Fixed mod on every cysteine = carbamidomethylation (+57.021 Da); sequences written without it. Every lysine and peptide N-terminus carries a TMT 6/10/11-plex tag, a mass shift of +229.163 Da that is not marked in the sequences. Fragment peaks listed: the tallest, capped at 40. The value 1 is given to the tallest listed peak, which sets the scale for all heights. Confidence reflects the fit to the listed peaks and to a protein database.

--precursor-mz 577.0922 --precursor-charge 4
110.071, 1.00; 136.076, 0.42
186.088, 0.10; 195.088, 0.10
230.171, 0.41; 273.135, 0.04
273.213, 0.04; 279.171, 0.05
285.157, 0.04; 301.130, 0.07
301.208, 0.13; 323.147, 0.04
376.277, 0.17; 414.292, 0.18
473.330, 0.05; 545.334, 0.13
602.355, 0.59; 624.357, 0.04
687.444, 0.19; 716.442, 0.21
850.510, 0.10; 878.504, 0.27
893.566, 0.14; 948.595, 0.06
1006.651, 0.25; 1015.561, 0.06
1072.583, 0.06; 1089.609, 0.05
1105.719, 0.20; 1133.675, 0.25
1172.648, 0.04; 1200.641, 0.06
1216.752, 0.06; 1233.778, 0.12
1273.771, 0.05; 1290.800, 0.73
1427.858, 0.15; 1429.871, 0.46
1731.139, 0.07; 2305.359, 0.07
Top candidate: ALMGLYHGQVLCKK, probability 0.99
Modified residues: only the fixed ones | Calculated mass: 2304.3419 Da | Precursor mass error: -0.9 ppm | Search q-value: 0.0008 | Protein match: Trifunctional enzyme subunit alpha, mitochondrial (HADHA, P40939) | Species: Homo sapiens
Ion assignments: 110.07: imm(H), 136.08: imm(Y), 186.09: int(GQ), 195.09: int(HG), 230.17: cleaved tag, 273.14: int(YH-CO), 273.21: a1, 285.16: int(GQV), 301.13: int(YH), 301.21: b1, 323.15: int(HGQ), 376.28: y1, 414.29: b2, 545.33: b3, 602.36: b4, 850.51: a6, 878.50: b6, 893.57: y3, 1006.65: y4, 1015.56: b7, 1072.58: b8, 1105.72: y5, 1172.65: a9, 1200.64: b9, 1216.75: y6-NH3, 1233.78: y6, 1273.77: y7-NH3, 1290.80: y7, 1427.86: y8, 2305.36: parent

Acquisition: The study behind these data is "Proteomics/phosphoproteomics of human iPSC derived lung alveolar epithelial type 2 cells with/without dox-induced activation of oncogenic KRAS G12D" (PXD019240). Origin (species): Homo sapiens. The sample: strain: iPSC line with NKX2-1 GFP and SFTPC tdTomato reporters; material: iPSC-derived alveolar epithelial type 2 cells; genotype: doxycycline-inducible KRAS G12D in AAVS1; extract: whole proteome; tmt mix: doxycycline vs vehicle. Cleaved with trypsin. Spectra from Q Exactive HF-X. Where isotope peaks gave a fragment's charge, it was converted to its singly charged m/z.